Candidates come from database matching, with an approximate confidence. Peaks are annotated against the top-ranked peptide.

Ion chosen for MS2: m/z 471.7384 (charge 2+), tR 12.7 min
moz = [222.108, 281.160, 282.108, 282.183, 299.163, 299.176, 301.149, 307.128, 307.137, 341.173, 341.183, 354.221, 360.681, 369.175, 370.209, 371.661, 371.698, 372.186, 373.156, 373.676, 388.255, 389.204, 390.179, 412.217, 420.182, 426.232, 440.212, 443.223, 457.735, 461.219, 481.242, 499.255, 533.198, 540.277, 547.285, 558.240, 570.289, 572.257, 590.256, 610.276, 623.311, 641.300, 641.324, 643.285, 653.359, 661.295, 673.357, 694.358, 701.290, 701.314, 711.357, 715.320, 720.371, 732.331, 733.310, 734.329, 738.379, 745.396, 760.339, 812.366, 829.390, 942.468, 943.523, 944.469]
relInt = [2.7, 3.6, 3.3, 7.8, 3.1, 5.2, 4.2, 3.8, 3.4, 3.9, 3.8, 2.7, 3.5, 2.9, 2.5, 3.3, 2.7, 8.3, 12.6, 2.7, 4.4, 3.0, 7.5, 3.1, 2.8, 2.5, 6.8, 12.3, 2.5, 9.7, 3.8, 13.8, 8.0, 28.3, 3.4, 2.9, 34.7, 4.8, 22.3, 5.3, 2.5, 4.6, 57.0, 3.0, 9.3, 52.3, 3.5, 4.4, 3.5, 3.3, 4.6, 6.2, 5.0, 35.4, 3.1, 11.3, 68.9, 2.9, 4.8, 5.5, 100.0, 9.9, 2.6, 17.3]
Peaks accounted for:
* 732.331 = y6
* 829.390 = y7
* 570.289 = b5
* 641.324 = b6
* 738.379 = b7
* 623.311 = b6-H2O
* 720.371 = b7-H2O
* 942.468 = parent
Ranked matches:
1) LPDPFAPW, probability 90%
PTMs: none; Calculated mass: 941.4647 Da

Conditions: Origin (species): Caulobacter vibrioides NA1000. The sample: strain: NA1000; material: whole cells. Protease: trypsin. What were the spectra measured on? timsTOF Pro.